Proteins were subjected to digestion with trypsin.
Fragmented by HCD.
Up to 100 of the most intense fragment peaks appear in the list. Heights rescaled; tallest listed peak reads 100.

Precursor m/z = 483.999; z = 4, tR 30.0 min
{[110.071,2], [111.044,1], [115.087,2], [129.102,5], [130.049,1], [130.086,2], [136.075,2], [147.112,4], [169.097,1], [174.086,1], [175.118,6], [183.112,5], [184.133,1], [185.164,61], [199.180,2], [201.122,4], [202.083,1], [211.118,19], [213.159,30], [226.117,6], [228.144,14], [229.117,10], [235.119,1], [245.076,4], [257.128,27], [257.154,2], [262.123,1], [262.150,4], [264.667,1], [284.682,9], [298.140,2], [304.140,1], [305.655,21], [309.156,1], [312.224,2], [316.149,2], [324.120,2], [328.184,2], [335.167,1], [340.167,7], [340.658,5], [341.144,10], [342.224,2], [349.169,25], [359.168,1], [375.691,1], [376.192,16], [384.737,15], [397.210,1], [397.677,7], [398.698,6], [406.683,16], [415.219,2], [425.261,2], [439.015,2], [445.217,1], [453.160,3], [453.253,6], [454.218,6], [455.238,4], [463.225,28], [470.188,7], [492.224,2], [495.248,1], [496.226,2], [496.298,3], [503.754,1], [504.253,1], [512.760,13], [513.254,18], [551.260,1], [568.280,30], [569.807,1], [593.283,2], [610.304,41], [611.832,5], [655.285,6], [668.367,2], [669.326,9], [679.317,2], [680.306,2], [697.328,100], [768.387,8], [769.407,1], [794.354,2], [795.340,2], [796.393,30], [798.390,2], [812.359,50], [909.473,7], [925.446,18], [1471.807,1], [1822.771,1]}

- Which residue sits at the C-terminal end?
  That is arginine (R).

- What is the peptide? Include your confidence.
  ARPQDEVLVIDSPHNSR
Estimated confidence: 99%

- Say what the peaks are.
  175.12 y1
262.15 y2
376.19 y3
513.25 y4
257.13 y4++
610.30 y5
305.66 y5++
812.36 y7
406.68 y7++
925.45 y8
463.23 y8++
309.16 y8+++
512.76 y9++
228.14 b2
453.25 b4
568.28 b5
697.33 b6
349.17 b6++
796.39 b7
398.70 b7++
909.47 b8
455.24 b8++
359.17 y3-NH3
496.23 y4-NH3
593.28 y5-NH3
794.35 y7-H2O
795.34 y7-NH3
397.68 y7-H2O++
454.22 y8-H2O++
503.75 y9-H2O++
504.25 y9-NH3++
211.12 b2-NH3
551.26 b5-NH3
679.32 b6-H2O
425.26 a4
669.33 a6
174.09 internal-NS-CO
185.16 internal-VL-CO
201.12 internal-EV-CO
202.08 internal-NS
213.16 internal-VL
226.12 internal-PQ
229.12 internal-EV
235.12 internal-PH
245.08 internal-DE
298.14 internal-IDS-H2O
312.22 internal-VLV
316.15 internal-IDS
328.18 internal-VID
341.14 internal-PQD
415.22 internal-VIDS
470.19 internal-PQDE
110.07 immonium H

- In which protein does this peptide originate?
  Zinc finger CCHC domain-containing protein 12 (ZCCHC12, Q6PEW1), residues 299 to 315.